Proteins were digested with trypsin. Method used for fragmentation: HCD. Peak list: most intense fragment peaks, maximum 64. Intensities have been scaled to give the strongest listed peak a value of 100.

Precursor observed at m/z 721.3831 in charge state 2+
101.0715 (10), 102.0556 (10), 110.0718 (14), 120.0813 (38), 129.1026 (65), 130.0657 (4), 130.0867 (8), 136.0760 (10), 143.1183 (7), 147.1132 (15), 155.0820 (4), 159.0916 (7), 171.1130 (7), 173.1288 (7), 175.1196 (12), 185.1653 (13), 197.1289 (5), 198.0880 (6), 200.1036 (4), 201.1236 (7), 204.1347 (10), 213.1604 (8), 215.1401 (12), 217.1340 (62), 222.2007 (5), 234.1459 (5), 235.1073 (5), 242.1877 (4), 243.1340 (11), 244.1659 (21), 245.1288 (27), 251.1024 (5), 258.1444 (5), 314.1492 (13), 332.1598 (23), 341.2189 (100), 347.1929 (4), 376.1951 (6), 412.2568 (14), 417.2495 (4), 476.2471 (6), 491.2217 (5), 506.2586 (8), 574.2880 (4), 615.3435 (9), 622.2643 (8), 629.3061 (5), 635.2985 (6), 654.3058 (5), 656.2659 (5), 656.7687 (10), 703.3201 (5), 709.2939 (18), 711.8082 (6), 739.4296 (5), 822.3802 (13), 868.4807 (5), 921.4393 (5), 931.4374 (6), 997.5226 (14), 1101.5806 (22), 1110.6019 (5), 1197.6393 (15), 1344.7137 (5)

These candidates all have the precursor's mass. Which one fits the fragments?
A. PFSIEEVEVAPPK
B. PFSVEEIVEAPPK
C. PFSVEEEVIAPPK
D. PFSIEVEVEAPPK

Which one? A, PFSIEEVEVAPPK. Matched b and y ions: 14 for A, 9 for B, 9 for C and 12 for D.

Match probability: 99%
Peak identities: {"341.2189": "y3", "129.1026": "y1-H2O", "217.1340": "a2", "120.0813": "immonium F", "245.1288": "b2", "332.1598": "b3", "244.1659": "y2", "1197.6393": "y11", "147.1132": "y1", "412.2568": "y4", "997.5226": "y9", "314.1492": "b3-H2O", "215.1401": "internal-IE-CO", "243.1340": "internal-IE", "102.0556": "immonium E", "130.0867": "y1-NH3", "201.1236": "internal-SI", "171.1130": "internal-VA", "173.1288": "internal-SI-CO", "143.1183": "internal-VA-CO", "931.4374": "b8", "868.4807": "y8", "1344.7137": "y12", "235.1073": "internal-FS", "739.4296": "y7", "1110.6019": "y10", "574.2880": "b5"}